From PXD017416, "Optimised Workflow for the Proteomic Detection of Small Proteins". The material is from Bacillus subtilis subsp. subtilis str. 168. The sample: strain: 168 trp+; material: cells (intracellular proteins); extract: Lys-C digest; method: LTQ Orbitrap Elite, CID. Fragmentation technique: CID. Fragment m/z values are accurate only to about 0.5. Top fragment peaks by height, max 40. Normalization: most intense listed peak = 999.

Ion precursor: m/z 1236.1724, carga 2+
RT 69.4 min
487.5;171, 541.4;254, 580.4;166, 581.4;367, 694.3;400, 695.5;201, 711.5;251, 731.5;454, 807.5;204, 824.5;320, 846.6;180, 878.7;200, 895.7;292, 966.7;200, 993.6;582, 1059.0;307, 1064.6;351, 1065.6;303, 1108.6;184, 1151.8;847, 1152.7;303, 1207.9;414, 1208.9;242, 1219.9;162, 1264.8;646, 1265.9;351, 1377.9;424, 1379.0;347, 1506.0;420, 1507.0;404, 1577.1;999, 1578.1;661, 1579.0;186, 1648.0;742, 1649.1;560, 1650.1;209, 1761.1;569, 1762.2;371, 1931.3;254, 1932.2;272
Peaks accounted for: 1577.1 [y14]; 1151.8 [y10]; 1648.0 [y15]; 1578.1 [y14 isotope]; 1264.8 [y11]; 993.6 [y8]; 1761.1 [y16]; 1649.1 [y15 isotope]; 731.5 [y6]; 1377.9 [y12]; 1506.0 [y13]; 1207.9 [b13]; 1507.0 [y13 isotope]; 1762.2 [y16 isotope]; 581.4 [b7-17]; 1064.6 [y9]; 1265.9 [y11 isotope]; 1379.0 [y12 isotope]; 824.5 [b9 or y15^2]; 1059.0 [y20^2]; 1152.7 [y10 isotope]; 895.7 [b10]; 1932.2 [y18 isotope]; 1931.3 [y18]; 541.4 [b6]; 711.5 [b8]; 1208.9 [b13 isotope]; 807.5 [b9-17]; 966.7 [b11]; 878.7 [b10-17]; 846.6 [y7]; 487.5 [y4]; 580.4 [b7-18]
Best hit: [Carbamidomethyl]-AGAVNAGLLAAQILSAFDEDLARK
Probability correct: 35%
Competing matches: anything else, 65%